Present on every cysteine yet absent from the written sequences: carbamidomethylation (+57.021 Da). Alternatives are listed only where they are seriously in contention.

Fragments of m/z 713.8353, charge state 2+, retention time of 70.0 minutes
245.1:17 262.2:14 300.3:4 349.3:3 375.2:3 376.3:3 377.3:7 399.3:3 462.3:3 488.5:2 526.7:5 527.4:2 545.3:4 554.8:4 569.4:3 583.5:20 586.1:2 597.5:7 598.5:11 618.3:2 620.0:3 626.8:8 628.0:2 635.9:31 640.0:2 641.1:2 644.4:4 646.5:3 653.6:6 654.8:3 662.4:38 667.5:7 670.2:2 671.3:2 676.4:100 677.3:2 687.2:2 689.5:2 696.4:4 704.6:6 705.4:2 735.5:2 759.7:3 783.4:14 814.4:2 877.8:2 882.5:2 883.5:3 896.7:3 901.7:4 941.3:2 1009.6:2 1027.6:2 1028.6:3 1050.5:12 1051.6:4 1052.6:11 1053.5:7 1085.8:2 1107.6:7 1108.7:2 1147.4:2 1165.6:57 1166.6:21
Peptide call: GVYGPAVDAAELWG, carrying a sodium ion in place of a proton (+21.982 Da) at an undetermined site - 0.90
Protein's organism: Trypanosoma brucei
Neutral mass: 1425.656 Da
Peak identities: 262.2 = y2+, 349.3 = a4+, 375.2 = y3+, 377.3 = b4+, 545.3 = b6+, 597.5 = y5+, 644.4 = b7+, 783.4 = y7+, 883.5 = b10-H2O+, 1050.5 = y10+, 1051.6 = y10+ iso1, 1052.6 = b11+, 1053.5 = b11+ iso1, 1107.6 = y11+, 1108.7 = y11+ iso1, 1165.6 = b12+, 1166.6 = b12+ iso1

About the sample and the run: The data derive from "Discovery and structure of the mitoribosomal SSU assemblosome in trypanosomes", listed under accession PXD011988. The sample comes from Trypanosoma brucei brucei TREU927. Conditions of this sample: strain: TREU927; material: affinity-purified mitoribosomal small subunit assembly intermediate. Digestion enzyme: trypsin. The instrument used was LTQ Orbitrap Elite. Fragment tolerance: 0.5 m/z.